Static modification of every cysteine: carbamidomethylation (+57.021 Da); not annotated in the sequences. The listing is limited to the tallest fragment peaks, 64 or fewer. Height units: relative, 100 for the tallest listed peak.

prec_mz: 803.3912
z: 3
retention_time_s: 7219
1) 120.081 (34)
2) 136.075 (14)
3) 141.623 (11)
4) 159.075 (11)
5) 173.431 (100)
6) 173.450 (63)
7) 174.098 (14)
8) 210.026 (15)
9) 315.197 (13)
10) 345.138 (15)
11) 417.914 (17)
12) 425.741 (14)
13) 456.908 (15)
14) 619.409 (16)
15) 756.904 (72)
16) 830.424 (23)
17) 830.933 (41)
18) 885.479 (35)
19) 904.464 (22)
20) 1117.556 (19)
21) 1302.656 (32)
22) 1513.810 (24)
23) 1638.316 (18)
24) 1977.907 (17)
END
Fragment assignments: 885.48 -> y8 | 1117.56 -> y10 | 1302.66 -> y12 | 756.90 -> y14++ | 830.42 -> y15++ | 159.08 -> b2 | 345.14 -> b4 | 120.08 -> immonium F
Likeliest peptide: ASADEQFFPLGQTMSNSLHSIK
Certainty: fairly confident
PTMs: none
Formula: C105H162N28O35S
Theoretical neutral mass: 2407.1478 Da
Backbone bonds with an ion: 7 of 21
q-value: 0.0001
From protein: Phosphorylase b kinase regulatory subunit alpha, liver isoform (Phka2, Q8BWJ3)
Protein's organism: Mus musculus
Order not fixed by the main ion series: A1-S2, A3-D4, E5-F7, P9-L10, G11-Q12, T13-M14, S15-K22

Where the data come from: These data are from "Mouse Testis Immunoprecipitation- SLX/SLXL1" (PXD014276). The sample originates from Mus musculus. The sample: material: testis lysate; treatment: SLX/SLXL1 antibody immunoprecipitation. Enzyme used for proteolysis: trypsin. Fragmentation by HCD.